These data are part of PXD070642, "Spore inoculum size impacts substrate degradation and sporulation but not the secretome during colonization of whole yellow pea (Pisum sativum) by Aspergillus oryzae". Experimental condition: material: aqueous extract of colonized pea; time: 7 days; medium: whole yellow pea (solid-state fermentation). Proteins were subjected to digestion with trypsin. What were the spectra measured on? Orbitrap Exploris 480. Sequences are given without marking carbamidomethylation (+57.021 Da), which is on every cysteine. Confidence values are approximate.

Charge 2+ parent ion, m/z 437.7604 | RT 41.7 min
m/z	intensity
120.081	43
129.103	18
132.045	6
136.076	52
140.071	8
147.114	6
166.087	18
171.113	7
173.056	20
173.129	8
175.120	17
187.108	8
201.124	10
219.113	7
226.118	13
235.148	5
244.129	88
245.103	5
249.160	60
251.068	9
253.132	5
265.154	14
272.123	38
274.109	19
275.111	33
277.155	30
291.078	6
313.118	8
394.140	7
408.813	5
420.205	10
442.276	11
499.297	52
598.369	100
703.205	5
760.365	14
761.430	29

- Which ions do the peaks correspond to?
  175.120: y1, 442.276: y4, 499.297: y5, 598.369: y6, 761.430: y7, 277.155: b2, 249.160: a2, 171.113: int GL, 136.076: immonium Y

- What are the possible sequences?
  IYVGPGLR
Confidence: fairly high, 95%
Close rivals: none in contention

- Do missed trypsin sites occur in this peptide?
  Missed cleavages: none.

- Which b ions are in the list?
  b2.